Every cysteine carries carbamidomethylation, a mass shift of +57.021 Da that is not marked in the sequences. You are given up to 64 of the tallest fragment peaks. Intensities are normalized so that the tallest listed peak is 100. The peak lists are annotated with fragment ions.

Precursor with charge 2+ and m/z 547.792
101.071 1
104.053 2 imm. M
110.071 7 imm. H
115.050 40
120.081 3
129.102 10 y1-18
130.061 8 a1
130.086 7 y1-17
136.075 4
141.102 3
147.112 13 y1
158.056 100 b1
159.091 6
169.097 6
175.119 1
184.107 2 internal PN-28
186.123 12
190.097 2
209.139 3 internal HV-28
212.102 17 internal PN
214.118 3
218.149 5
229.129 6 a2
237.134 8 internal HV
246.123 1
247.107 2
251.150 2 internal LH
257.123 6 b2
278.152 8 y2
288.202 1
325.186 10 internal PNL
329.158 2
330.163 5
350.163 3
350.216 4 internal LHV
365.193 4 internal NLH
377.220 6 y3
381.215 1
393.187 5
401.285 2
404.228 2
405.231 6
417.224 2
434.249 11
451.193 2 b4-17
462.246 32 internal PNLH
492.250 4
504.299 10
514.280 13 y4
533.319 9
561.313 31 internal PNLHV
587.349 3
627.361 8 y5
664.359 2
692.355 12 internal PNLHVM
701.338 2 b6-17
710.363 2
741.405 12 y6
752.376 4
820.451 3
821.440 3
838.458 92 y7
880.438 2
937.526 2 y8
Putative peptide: (carb)-NVPNLHVMK
How sure: 85%
Other contenders: another sequence or form (15%)
Modified residues: carbamylation on the N-terminus | Elemental formula: C47H79N15O13S | Bonds covered: 8 of 8 | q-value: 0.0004 | Measured neutral mass: 1093.569 Da | Order not shown by the fragments: none

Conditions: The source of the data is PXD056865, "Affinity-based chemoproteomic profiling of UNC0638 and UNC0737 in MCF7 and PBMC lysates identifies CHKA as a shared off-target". The biological material was derived from Homo sapiens. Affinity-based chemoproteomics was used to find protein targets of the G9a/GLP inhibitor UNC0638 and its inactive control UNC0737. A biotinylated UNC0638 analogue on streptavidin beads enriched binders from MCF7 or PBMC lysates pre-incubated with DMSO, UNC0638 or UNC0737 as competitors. Conditions of this sample: strain: peripheral blood mononuclear cells; material: whole cell lysate; extract: affinity pull-down on immobilised UNC0965 (biotinylated UNC0638). Proteolysis: trypsin. Which instrument? Q Exactive. The peak lists were processed by MaxQuant, which moves fragments of known charge to their 1+ m/z.